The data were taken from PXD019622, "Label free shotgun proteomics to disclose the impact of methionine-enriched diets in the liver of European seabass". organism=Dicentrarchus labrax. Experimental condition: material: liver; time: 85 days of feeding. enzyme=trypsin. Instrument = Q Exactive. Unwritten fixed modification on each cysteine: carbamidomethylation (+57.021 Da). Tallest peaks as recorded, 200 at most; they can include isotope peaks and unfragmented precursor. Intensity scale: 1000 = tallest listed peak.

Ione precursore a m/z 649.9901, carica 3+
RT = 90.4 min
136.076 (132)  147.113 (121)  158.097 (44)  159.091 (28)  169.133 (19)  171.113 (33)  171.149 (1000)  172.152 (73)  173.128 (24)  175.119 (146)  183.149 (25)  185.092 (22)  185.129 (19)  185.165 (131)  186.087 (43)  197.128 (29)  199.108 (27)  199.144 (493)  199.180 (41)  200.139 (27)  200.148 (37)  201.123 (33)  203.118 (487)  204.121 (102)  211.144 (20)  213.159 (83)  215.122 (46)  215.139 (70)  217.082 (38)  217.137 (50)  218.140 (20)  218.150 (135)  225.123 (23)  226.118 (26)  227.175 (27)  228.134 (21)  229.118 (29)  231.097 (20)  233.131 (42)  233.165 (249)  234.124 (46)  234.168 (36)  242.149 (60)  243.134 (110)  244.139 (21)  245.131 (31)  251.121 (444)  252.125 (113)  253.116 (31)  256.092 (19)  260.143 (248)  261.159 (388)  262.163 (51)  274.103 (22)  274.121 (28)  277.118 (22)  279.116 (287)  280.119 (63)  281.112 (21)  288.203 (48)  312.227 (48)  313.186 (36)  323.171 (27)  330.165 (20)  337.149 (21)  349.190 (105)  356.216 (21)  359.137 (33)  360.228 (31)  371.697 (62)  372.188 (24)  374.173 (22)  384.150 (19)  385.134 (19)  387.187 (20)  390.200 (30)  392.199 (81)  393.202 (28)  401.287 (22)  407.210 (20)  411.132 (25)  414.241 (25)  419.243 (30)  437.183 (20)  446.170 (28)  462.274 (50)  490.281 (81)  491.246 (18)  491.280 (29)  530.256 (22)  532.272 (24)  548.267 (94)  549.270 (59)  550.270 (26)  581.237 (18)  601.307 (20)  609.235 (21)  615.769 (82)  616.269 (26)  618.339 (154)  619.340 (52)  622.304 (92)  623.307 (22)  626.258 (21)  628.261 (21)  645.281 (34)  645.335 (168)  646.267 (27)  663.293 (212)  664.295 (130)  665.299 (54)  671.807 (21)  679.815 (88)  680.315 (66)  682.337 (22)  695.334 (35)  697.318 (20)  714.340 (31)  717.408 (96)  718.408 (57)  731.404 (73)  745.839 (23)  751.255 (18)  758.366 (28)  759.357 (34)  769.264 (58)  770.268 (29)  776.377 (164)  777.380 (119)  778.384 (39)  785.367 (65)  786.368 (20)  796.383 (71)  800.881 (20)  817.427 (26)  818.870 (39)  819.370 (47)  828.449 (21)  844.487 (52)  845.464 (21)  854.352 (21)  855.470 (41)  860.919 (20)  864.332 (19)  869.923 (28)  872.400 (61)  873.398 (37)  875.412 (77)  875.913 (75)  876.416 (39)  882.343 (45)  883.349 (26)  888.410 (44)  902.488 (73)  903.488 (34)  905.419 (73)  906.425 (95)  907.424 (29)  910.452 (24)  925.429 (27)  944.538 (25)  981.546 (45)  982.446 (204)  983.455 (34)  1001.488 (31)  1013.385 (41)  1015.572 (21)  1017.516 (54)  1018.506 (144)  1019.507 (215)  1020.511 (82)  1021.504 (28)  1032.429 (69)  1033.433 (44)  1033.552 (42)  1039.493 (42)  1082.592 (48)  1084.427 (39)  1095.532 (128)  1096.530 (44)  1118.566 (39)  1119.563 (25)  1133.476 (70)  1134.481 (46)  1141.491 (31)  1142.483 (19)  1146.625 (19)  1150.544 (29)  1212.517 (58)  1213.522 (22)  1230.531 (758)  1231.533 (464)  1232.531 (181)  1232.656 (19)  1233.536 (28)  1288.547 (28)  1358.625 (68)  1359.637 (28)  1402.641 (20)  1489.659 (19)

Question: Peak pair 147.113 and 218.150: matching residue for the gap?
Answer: The spacing comes out at 71.037. That corresponds to alanine (A), residue mass 71.037.

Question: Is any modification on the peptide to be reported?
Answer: Modifications to report: none.

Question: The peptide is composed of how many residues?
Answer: Residues: 16.

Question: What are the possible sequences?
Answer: VVLFMKPTCSYCIMAK, almost certain, 99%

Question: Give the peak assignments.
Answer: 147.113 -> y1, 218.150 -> y2, 349.190 -> y3, 462.274 -> y4, 622.304 -> y5, 785.367 -> y6, 872.400 -> y7, 1032.429 -> y8, 1133.476 -> y9, 1230.531 -> y10, 615.769 -> y10 2+, 1358.625 -> y11, 679.815 -> y11 2+, 1489.659 -> y12, 818.870 -> y13 2+, 875.412 -> y14 2+, 199.144 -> b2, 312.227 -> b3, 200.139 -> y2-H2O, 201.123 -> y2-NH3, 1212.517 -> y10-H2O, 171.149 -> a2, 359.137 -> int(PTC), 360.228 -> int(VLF), 407.210 -> int(FMK), 411.132 -> int(CSY), 437.183 -> int(YCI), 446.170 -> int(PTCS), 609.235 -> int(PTCSY), 769.264 -> int(PTCSYC), 136.076 -> imm. Y, 172.152 -> a2 isotope, 200.148 -> b2 isotope, 616.269 -> y10 2+ isotope, 623.307 -> y5 isotope, 680.315 -> y11 2+ isotope, 770.268 -> int(PTCSYC) isotope, 786.368 -> y6 isotope, 819.370 -> y13 2+ isotope, 873.398 -> y7 isotope, 875.913 -> y14 2+ isotope, 876.416 -> y14 2+ 2nd isotope, 1033.433 -> y8 isotope, 1134.481 -> y9 isotope, 1213.522 -> y10-H2O isotope, 1231.533 -> y10 isotope, 1232.531 -> y10 2nd isotope, 1233.536 -> y10 3rd isotope, 1359.637 -> y11 isotope
Likely co-fragmented peptide: FMLELDGTENK/2 at m/z 648.81, with 279.116 -> b2, 390.200 -> y3, 392.199 -> b3, 491.246 -> y4, 548.267 -> y5, 663.293 -> y6, 776.377 -> y7, 905.419 -> y8, 907.424 -> b8, 1018.506 -> y9